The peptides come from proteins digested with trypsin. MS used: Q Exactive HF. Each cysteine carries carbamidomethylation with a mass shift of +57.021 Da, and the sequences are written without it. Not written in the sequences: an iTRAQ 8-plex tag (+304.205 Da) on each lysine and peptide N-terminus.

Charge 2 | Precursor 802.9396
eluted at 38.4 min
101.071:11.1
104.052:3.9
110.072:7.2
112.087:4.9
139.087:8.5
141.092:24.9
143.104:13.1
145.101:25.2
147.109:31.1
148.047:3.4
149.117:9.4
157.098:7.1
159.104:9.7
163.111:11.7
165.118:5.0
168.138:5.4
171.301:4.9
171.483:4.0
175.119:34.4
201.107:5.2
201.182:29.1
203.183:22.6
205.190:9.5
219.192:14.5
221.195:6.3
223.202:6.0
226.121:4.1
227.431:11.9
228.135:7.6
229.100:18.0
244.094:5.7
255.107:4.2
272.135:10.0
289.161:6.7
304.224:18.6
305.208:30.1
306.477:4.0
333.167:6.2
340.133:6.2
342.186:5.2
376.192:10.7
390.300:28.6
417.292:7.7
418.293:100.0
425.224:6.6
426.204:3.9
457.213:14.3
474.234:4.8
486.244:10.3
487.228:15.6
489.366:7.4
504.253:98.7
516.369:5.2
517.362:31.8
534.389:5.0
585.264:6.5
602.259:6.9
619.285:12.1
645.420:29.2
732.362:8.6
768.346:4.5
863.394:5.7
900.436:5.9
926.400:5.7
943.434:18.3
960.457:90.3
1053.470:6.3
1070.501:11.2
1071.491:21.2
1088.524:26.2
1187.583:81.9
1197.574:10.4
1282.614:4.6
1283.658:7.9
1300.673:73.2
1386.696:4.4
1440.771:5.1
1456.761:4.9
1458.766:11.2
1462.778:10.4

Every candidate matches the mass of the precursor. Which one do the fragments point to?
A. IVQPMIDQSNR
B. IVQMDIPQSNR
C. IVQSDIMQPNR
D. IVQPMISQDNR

IVQPMIDQSNR (A).

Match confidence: very strong, 99%
Labelled peaks: 175.119 y1, 289.161 y2, 376.192 y3, 504.253 y4, 619.285 y5, 732.362 y6, 863.394 y7, 960.457 y8, 1088.524 y9, 1187.583 y10, 418.293 b1, 517.362 b2, 645.420 b3, 272.135 y2-NH3, 486.244 y4-H2O, 487.228 y4-NH3, 602.259 y5-NH3, 943.434 y8-NH3, 1070.501 y9-H2O, 1071.491 y9-NH3, 390.300 a1, 489.366 a2, 201.107 int PM-CO, 228.135 int VQ, 229.100 int PM, 244.094 int DQ, 342.186 int PMI, 457.213 int PMID, 101.071 imm Q, 104.052 imm M, 112.087 imm R-NH3